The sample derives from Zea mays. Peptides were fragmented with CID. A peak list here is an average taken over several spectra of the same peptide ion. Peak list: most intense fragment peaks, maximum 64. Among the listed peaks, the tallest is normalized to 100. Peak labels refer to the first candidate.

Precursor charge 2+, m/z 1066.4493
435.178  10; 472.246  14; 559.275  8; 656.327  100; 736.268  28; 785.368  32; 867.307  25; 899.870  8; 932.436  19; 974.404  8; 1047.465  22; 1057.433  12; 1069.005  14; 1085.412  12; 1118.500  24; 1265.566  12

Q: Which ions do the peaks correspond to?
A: 472.246 = y4+, 559.275 = y5+, 656.327 = y6+, 785.368 = y7+, 932.436 = y8+, 1047.465 = y9+, 1118.500 = y10+, 1265.566 = y11+, 899.870 = y16++, 435.178 = b4+, 736.268 = b7+, 867.307 = b8+, 1085.412 = b10+, 1057.433 = precursor-H2O++

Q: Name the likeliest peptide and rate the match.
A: ADFTGDEMFADFEPSPEAR, probability 99%